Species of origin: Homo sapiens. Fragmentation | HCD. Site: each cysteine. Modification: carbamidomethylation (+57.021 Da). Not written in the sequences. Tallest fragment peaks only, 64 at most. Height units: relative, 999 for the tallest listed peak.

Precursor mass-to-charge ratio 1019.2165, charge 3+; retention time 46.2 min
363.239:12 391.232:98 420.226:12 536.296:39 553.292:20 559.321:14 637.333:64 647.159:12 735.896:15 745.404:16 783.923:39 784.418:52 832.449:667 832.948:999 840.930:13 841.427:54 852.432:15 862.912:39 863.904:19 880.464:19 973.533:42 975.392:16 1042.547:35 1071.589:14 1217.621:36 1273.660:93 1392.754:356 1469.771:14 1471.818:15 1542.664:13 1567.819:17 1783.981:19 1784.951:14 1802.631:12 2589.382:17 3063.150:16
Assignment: (pyro)-QPLPDTKPLPPPQPPPVPAPQPQQSPAPR (90%)
Calculated monoisotopic mass: 3054.6291 Da | Error: -0.5 ppm | Bond coverage: 7 of 28 | From protein: Mediator of RNA polymerase II transcription subunit 9 (MED9, Q9NWA0) | Protein positions: 22-50 | Order not fixed by the main ion series: Q1-L9, P10-Q13, P16-V17, P18-A19, P20-Q21, P22-R29
Annotated peaks: 832.948 y16(2+) isotope; 832.449 y16(2+); 1392.754 b13; 391.232 PPPV internal; 1273.660 y12; 637.333 y12(2+); 784.418 y15(2+) isotope; 973.533 b9; 783.923 y15(2+); 553.292 y10(2+); 880.464 y8; 745.404 b14(2+); 559.321 PPPVPA internal; 1469.771 y14; 420.226 PPPQ internal